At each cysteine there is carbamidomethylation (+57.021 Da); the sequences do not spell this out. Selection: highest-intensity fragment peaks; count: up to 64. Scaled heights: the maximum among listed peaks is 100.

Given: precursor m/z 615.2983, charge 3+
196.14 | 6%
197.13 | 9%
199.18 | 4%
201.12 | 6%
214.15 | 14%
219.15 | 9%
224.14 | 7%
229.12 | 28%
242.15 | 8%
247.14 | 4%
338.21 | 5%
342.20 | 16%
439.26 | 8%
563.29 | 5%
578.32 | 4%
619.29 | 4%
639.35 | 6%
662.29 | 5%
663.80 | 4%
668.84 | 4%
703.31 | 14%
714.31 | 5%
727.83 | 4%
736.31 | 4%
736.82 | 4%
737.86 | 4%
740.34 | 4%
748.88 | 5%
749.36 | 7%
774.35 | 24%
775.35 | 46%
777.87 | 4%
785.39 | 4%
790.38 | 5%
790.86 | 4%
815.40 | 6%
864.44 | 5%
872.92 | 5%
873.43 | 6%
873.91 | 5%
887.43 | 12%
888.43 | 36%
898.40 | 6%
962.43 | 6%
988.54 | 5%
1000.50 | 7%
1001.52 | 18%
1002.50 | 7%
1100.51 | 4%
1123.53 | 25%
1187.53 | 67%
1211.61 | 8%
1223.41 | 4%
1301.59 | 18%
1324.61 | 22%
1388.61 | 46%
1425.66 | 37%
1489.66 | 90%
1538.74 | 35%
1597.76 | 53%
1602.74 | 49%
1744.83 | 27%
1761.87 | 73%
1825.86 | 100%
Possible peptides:
#1 QLITSNPQM[Oxidation]HDLM[Oxidation]QR - 0.99
Modifications: oxidation on M9 and oxidation on M13
Calculated mass: 1842.8717 Da
Mass error: +0.8 ppm
Protein: Ubiquilin-like protein (Ubqn, Q9VWD9)
Residues: 160-174
Neutral mass: 1842.873 Da
Fragment matches: 563.29 [y4], 815.40 [y6 +HD], 962.43 [y7 +M[Oxidation]], 1187.53 [y9 +PQ], 1301.59 [y10 +N], 1388.61 [y11 +S], 1489.66 [y12 +T], 1602.74 [y13 +I], 242.15 [b2 +QL], 1123.53 [y9-CH4SO], 1324.61 [y11-CH4SO], 1425.66 [y12-CH4SO], 736.82 [y12-NH3^2], 1538.74 [y13-CH4SO], 224.14 [b2-H2O], 338.21 [b3-NH3], 439.26 [b4-NH3], 639.35 [b6-H2O], 864.44 [b8-H2O], 214.15 [a2]

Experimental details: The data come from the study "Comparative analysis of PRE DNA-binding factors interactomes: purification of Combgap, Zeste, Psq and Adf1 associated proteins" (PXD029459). The sample was sourced from Drosophila melanogaster. Conditions of this sample: strain: S2 cells; material: nuclear extract; extract: immunoprecipitation eluate. Digestion: trypsin. Instrument used: Orbitrap Fusion Lumos.